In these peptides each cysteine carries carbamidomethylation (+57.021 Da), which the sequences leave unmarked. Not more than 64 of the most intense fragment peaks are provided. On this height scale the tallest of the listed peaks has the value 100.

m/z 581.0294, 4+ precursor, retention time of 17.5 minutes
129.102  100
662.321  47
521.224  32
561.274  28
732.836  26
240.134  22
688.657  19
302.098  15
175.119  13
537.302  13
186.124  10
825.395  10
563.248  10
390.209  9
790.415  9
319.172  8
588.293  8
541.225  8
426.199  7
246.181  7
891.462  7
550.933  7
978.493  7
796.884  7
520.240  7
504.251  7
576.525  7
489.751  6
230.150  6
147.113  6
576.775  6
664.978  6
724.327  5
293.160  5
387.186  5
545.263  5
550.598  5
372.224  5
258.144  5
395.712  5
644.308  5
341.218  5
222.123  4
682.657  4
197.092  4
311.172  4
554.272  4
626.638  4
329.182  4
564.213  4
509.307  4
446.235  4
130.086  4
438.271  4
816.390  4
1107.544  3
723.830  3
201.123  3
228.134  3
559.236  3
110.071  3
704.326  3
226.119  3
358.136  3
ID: EKADDLGKGGNEESTKTGNAGSR - 99%
Modifications: none | Chemical formula: C91H153N31O40 | Calculated monoisotopic mass: 2320.0891 Da | Precursor mass error: -0.3 ppm | Matched intensity: 61% | Bonds covered: 18 of 22 | Protein match: Superoxide dismutase [Cu-Zn] (SOD1, P00441) | Protein positions: 122-144 | Observed mass: 2320.088 Da | Order taken from the database: E1-K2, G10-E12, G21-S22
Ions assigned:
129.102  100 <?>
662.321  47 <y7>
521.224  32 <?>
561.274  28 <y6>
732.836  26 <y15 2+>
240.134  22 <b2-H2O>
688.657  19 <y21 3+>
302.098  15 <internal ADD>
175.119  13 <y1>
537.302  13 <?>
186.124  10 <internal GK>
825.395  10 <y17 2+>
563.248  10 <?>
390.209  9 <y4>
790.415  9 <y8>
319.172  8 <y3>
588.293  8 <y18 3+>
541.225  8 <b5-H2O>
426.199  7 <b4-H2O>
246.181  7 <?>
891.462  7 <y9>
550.933  7 <y17 3+ isotope>
978.493  7 <y10>
796.884  7 <y16 2+>
520.240  7 <?>
504.251  7 <y5>
576.525  7 <precursor-H2O 4+>
489.751  6 <y10 2+>
230.150  6 <a2>
147.113  6 <?>
576.775  6 <precursor-NH3 4+>
664.978  6 <y20 3+>
724.327  5 <y15-NH3 2+>
293.160  5 <?>
387.186  5 <?>
545.263  5 <y11-H2O 2+>
550.598  5 <y17 3+>
372.224  5 <?>
258.144  5 <b2>
395.712  5 <y8 2+>
644.308  5 <y7-H2O>
341.218  5 <?>
222.123  4 <?>
682.657  4 <?>
197.092  4 <?>
311.172  4 <b3-H2O>
554.272  4 <y11 2+>
626.638  4 <y19 3+>
329.182  4 <b3>
564.213  4 <?>
509.307  4 <?>
446.235  4 <y9 2+>
130.086  4 <?>
438.271  4 <?>
816.390  4 <y17-H2O 2+>
1107.544  3 <y11>
723.830  3 <y15-H2O 2+>
201.123  3 <?>
228.134  3 <?>
559.236  3 <b5>
110.071  3 <?>
704.326  3 <y14 2+>
226.119  3 <?>
358.136  3 <internal GGNE>

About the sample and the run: Species: Homo sapiens. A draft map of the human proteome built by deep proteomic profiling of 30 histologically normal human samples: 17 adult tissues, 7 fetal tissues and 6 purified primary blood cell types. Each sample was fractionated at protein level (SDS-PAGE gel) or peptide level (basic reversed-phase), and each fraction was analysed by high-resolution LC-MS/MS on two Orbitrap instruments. Recorded for this sample: clinical group: histologically normal; time: adult; material: frontal cortex; extract: basic reversed-phase peptide fractionation; method: basic reversed-phase fractionation, LTQ Orbitrap Elite; fraction: 10. Frag. method: HCD.